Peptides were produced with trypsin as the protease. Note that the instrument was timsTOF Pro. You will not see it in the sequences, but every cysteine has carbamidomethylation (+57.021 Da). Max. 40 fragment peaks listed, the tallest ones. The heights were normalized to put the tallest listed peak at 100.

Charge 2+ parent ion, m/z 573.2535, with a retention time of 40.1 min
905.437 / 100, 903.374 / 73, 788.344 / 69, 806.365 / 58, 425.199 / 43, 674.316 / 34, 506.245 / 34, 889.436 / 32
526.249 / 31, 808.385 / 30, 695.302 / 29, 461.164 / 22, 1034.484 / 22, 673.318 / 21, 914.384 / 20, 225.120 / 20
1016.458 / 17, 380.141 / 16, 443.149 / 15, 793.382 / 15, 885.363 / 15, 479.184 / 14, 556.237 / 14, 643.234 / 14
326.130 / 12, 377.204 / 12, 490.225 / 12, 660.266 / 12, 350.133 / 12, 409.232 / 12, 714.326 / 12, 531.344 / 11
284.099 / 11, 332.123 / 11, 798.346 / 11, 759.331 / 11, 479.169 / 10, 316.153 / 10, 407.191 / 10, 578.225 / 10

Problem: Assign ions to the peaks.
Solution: y7 903.374; y6 788.344; y3 425.199; y4 526.249; y5 673.318; b2-H2O 225.120; y8 1016.458; y7-H2O 885.363; y3-H2O 407.191

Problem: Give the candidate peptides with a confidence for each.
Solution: ELDDFTYDK
Certainty: 99%